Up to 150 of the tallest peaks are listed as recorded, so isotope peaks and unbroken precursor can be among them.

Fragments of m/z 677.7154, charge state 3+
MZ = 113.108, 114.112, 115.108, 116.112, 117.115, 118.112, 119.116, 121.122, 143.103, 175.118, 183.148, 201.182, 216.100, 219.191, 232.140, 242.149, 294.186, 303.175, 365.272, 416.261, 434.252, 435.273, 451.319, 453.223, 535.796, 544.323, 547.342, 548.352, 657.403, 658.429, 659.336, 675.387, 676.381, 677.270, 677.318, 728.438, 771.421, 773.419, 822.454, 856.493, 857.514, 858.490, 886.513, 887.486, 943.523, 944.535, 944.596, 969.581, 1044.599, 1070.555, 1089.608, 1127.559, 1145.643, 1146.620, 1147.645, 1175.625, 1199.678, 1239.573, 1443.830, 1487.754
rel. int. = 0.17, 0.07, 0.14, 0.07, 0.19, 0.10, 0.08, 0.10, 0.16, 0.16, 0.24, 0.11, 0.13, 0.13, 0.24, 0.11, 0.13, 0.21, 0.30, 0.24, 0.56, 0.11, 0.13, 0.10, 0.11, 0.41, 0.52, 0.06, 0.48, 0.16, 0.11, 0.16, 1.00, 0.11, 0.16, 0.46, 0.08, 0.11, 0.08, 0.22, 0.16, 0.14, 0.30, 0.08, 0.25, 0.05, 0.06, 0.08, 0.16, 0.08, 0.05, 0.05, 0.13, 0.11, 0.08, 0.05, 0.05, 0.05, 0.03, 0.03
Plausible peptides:
* [iTRAQ8plex]-ELEPITTSQALQIAGR: 0.99
Elemental formula: C81[13C]7H151N24[15N]O29; Monoisotopic mass: 2030.1315 Da; Intensity explained: 55%; Bonds covered: 14 of 15; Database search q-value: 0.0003; Source protein: ATP-dependent RNA helicase SUPV3L1, mitochondrial (SUPV3L1, Q8IYB8); Species: Homo sapiens
Explained peaks: 175.118 y1; 232.140 y2; 303.175 y3; 416.261 y4; 544.323 y5; 657.403 y6; 728.438 y7; 856.493 y8; 943.523 y9; 1044.599 y10; 1145.643 y11; 434.252 b1; 547.342 b2; 773.419 b4; 886.513 b5; 1175.625 b8; 1147.645 a8; 242.149 internal-LQ; 113.108 reporter; 114.112 reporter; 115.108 reporter; 116.112 reporter; 117.115 reporter; 118.112 reporter; 119.116 reporter; 121.122 reporter; 944.535 y9 isotope

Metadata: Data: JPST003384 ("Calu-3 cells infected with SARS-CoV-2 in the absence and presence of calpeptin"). The analysed material came from Homo sapiens. Experimental condition: strain: Calu-3; material: cells. The protease here was trypsin. These spectra were measured on TripleTOF 5600.